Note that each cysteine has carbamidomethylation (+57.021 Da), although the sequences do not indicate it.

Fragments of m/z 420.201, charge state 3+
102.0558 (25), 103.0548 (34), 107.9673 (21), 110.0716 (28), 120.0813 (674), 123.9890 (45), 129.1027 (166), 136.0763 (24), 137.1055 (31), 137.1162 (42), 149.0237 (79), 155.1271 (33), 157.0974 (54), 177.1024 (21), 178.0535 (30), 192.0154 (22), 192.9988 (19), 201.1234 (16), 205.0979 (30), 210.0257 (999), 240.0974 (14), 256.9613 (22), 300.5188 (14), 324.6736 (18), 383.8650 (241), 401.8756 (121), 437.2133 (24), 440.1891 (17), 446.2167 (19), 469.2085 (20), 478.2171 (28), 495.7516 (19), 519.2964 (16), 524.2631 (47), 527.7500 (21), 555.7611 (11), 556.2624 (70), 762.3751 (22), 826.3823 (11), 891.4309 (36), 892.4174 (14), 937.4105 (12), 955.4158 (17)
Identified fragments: y1 155.1271 | y6 826.3823 | y7 955.4158 | y7^2 478.2171 | y8^2 527.7500 | y9^2 556.2624 | b2 205.0979 | y1-H2O 137.1162 | y4-CH4SO 519.2964 | y7-CH4SO 891.4309 | y7-H2O 937.4105 | y7-CH4SO^2 446.2167 | y7-H2O^2 469.2085 | y8-CH4SO^2 495.7516 | y9-CH4SO^2 524.2631 | a2 177.1024 | E immonium 102.0558 | F immonium 120.0813
Assignment: FGVEQDR[Label:13C(6)15N(4)]M[Oxidation]DK[Label:13C(6)15N(2)]
Estimated confidence: likely

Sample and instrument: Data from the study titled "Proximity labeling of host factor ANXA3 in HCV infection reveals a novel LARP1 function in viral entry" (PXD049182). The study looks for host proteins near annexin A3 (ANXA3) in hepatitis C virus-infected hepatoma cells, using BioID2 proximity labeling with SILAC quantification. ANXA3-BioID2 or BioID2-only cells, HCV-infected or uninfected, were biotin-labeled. Sample conditions: organism: Homo sapiens; hepatitis C virus; strain: Huh7.5; material: cell lysate streptavidin pull-down; extract: biotinylated proteins, streptavidin enrichment, in-gel trypsin digest. Peptides were produced with trypsin as the protease. Acquisition details: instrument Q Exactive, fragmentation HCD.